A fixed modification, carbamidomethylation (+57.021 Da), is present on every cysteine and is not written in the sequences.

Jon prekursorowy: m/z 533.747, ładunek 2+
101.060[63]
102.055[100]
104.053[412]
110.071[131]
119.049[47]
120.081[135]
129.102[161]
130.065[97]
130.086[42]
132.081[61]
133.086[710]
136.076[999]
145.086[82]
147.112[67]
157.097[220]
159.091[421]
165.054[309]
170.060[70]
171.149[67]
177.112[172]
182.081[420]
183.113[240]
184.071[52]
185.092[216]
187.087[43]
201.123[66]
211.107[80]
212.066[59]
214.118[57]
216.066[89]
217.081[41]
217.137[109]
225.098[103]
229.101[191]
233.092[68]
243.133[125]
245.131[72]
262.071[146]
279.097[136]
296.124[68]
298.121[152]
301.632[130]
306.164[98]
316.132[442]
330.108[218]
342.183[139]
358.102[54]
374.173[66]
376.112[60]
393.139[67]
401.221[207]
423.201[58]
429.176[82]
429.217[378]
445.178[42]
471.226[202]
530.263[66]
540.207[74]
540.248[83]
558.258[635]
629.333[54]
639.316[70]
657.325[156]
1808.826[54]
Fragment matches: 182.081: y1 +Y; 296.124: y2 +N; 185.092: b2 +SP; 316.132: b3 +M; 429.217: b4 +I; 558.258: b5 +E; 657.325: b6 +V; 279.097: y2-NH3; 393.139: y3-NH3; 298.121: b3-H2O; 540.248: b5-H2O; 639.316: b6-H2O; 157.097: a2; 401.221: a4; 530.263: a5; 629.333: a6; 214.118: VN internal; 217.137: MI-CO internal; 229.101: PM internal; 243.133: IE internal; 245.131: MI internal; 342.183: PMI internal; 374.173: MIE internal; 471.226: PMIE internal; 102.055: immonium E; 104.053: immonium M; 136.076: immonium Y
Best match: SPMIEVNNY - very strong
PTMs: none
Theoretical neutral mass: 1065.4801 Da
Matched intensity: 57%
Backbone bonds with an ion: 7 of 8
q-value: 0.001
Peptide ends: one end was not made by the enzyme

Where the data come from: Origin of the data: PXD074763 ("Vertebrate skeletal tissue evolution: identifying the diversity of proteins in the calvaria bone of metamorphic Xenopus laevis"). Sampled organism(s): Xenopus laevis. Sample conditions: material: calvaria bone (frontoparietal); time: stage NF60 (metamorphic tadpole). The sample was digested using trypsin. Spectra were acquired on Q Exactive HF-X. Where isotope peaks gave a fragment's charge, it was converted to its singly charged m/z.